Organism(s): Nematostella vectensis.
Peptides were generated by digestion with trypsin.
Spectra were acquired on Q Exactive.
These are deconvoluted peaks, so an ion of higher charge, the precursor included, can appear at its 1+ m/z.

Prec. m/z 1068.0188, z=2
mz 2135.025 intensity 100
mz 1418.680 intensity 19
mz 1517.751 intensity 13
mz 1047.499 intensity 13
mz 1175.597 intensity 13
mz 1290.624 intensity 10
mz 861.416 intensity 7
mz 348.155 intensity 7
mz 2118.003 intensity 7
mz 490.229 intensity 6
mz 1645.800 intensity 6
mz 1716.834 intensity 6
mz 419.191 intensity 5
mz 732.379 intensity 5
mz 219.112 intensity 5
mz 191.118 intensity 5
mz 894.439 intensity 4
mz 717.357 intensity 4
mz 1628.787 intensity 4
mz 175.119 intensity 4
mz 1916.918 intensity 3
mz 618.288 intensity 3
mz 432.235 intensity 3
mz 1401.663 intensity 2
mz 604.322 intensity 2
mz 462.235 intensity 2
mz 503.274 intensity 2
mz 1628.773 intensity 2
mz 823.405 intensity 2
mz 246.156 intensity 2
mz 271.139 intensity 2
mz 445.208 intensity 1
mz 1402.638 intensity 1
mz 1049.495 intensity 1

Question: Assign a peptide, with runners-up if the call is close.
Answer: AFEAAQVQDKWEQTAWAR, 0.99

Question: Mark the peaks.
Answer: y1 (175.119), a2 (191.118), b2 (219.112), y2 (246.156), int. AAQ (271.139), b3 (348.155), b4 (419.191), y3 (432.235), a5 (462.235), b5 (490.229), y4 (503.274), y5 (604.322), b6 (618.288), b7 (717.357), y6 (732.379), y13^2+ (823.405), y7 (861.416), y15^2+ (894.439), y8 (1047.499), y9 (1175.597), y10 (1290.624), y11-17 (1401.663), y11 (1418.680), y12 (1517.751), y13-17 (1628.787), y13 (1645.800), y14 (1716.834), y16 (1916.918), precursor (2135.025)

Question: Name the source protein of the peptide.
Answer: Large ribosomal subunit protein eL14 (NEMVEDRAFT_v1g244001, A7SAM6), residues 76 to 93.

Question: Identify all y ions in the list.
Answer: y1, y2, y3, y4, y5, y6, y7, y8, y9, y10, y11, y12, y13, y14, y15 and y16.